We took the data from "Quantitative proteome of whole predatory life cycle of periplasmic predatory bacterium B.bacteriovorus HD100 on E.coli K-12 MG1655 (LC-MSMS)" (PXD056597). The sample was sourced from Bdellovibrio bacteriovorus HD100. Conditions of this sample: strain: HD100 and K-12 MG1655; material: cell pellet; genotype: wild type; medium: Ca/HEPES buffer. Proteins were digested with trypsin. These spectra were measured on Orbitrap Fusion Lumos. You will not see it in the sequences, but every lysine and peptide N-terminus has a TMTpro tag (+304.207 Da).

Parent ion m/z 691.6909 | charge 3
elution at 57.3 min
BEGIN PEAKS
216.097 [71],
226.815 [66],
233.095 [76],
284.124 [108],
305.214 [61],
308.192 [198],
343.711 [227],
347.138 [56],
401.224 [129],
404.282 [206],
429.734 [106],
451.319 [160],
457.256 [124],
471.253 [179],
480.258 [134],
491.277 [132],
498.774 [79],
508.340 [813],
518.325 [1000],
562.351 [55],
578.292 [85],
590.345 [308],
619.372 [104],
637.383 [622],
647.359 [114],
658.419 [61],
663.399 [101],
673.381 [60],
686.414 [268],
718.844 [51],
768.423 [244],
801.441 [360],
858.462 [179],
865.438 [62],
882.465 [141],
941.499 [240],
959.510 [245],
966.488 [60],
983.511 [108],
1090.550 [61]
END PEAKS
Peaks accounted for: 451.319: y1, 508.340: y2, 637.383: y3, 768.423: y4, 882.465: y5, 983.511: y6, 404.282: b1, 518.325: b2, 686.414: b4, 801.441: b5, 858.462: b6, 959.510: b7, 1090.550: b8, 619.372: y3-H2O, 865.438: y5-NH3, 966.488: y6-NH3, 941.499: b7-H2O, 658.419: a4, 216.097: internal-TN, 233.095: internal-TM, 284.124: internal-PAD, 347.138: internal-MTN, 305.214: cleaved tag
Rank 1: VNPADGTMTNMEGK
Estimated confidence: 0.99
Mods: only the fixed ones
Formula: C74[13C]14H147N19[15N]4O29S2
Calculated mass: 2072.0528 Da
Error: -0.9 ppm
Intensity explained: 71%
Protein match: 5'-nucleotidase (Bd3551, Q6MHJ1)
Species: Bdellovibrio bacteriovorus
Measured neutral mass: 2072.051 Da